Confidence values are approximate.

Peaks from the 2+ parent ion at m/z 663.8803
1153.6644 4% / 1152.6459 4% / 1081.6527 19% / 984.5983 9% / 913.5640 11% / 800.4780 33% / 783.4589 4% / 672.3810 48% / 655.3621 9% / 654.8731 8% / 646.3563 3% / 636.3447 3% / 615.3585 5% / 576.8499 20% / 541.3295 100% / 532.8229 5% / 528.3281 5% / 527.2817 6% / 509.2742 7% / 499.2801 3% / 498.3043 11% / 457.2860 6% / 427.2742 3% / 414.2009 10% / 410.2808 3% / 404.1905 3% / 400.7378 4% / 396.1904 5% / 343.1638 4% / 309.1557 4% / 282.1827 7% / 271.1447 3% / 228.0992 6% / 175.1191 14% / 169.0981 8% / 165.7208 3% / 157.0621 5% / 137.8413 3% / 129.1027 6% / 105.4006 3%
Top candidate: SSAPALKGSPQKR
Reliability: 99%
Lower-ranked matches: none close
Modifications: none
Formula: C56H99N19O18
Theoretical neutral mass: 1325.7415 Da
Explained intensity: 88%
Measured neutral mass: 1325.746 Da
Order taken from the database: P10-K12
Assigned peaks:
- b(2)-H2O, 157.0621
- int AP, 169.0981
- y(1), 175.1191
- b(3)-H2O, 228.0992
- int PAL, 282.1827
- b(4), 343.1638
- b(5)-H2O, 396.1904
- y(7) 2+, 400.7378
- int PALK, 410.2808
- b(5), 414.2009
- y(8) 2+, 457.2860
- b(6)-H2O, 509.2742
- b(6), 527.2817
- y(4), 528.3281
- y(10)-NH3 2+, 532.8229
- y(10) 2+, 541.3295
- y(11) 2+, 576.8499
- y(5), 615.3585
- prec-H2O 2+, 654.8731
- prec-NH3 2+, 655.3621
- y(6), 672.3810
- y(7)-NH3, 783.4589
- y(7), 800.4780
- y(8), 913.5640
- y(9), 984.5983
- y(10), 1081.6527
- b(12), 1152.6459

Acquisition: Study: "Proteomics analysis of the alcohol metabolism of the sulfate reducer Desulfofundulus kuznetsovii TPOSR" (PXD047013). The sample comes from Desulfofundulus sp. TPOSR. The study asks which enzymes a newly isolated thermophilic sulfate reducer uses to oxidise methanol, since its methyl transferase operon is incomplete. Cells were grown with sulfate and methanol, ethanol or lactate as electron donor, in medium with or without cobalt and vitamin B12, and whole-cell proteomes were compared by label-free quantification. Sample details: strain: TPOSR (DSM 110707); genome: GCF_011393055.1; material: cells; treatment: lactate (20 mM) as electron donor; time: mid-exponential phase. For digestion, trypsin was used. Instrument: Orbitrap Exploris 480, HCD.